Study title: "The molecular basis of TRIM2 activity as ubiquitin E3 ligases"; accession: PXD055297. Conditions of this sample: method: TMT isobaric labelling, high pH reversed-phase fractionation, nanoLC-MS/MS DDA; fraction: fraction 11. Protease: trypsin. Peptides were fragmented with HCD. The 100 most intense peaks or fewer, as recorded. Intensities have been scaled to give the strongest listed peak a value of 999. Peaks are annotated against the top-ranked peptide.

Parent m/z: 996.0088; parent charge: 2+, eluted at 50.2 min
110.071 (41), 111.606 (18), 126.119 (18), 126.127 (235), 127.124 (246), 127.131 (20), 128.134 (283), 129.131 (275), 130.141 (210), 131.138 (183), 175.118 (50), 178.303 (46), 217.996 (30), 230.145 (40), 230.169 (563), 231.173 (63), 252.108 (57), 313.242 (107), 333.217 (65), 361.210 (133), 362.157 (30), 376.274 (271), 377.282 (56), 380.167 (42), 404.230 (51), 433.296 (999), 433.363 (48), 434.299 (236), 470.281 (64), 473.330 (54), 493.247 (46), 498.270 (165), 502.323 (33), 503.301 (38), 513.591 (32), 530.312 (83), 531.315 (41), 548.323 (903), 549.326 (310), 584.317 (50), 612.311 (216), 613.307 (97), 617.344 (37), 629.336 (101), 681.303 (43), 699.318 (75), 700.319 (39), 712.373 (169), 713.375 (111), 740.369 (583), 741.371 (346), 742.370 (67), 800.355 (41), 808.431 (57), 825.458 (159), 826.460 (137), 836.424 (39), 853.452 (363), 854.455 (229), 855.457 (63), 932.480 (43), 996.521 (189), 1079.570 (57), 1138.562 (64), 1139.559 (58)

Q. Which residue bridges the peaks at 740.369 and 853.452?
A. A residue mass of 113.084, that of leucine or isoleucine (L/I), matches the observed gap of 113.083.

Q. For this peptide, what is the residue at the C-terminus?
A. Residue: lysine (K).

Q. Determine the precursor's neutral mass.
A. Mass (neutral) 1990.003 Da, computed as (m/z − 1.00728) × 2.

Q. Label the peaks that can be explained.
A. 376.274 is y1, 433.296 is y2, 548.323 is y3, 699.318 is y4, 1138.562 is y8, 361.210 is b1, 498.270 is b2, 612.311 is b3, 740.369 is b4, 853.452 is b5, 530.312 is y3-H2O, 681.303 is y4-H2O, 836.424 is b5-NH3, 333.217 is a1, 584.317 is a3, 712.373 is a4, 825.458 is a5, 252.108 is HN internal, 380.167 is HNQ internal, 493.247 is HNQI internal, 110.071 is H immonium, 230.169 is tag ion, 126.119 is reporter, 126.127 is reporter, 127.124 is reporter, 127.131 is reporter, 128.134 is reporter, 129.131 is reporter, 130.141 is reporter, 131.138 is reporter, 231.173 is tag ion iso1, 434.299 is y2 iso1, 531.315 is y3-H2O iso1, 549.326 is y3 iso1, 700.319 is y4 iso1, 713.375 is a4 iso1, 741.371 is b4 iso1, 742.370 is b4 iso2, 826.460 is a5 iso1, 854.455 is b5 iso1, 855.457 is b5 iso2, 1139.559 is y8 iso1

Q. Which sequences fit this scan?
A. [+229.1629]-MHNQIPQITC[+47.9847]DGK[+229.1629]
Match confidence: 90%

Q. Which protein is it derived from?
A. ATP-dependent RNA helicase DDX1 (Ddx1, Q91VR5, Mus musculus), residues 387 to 399.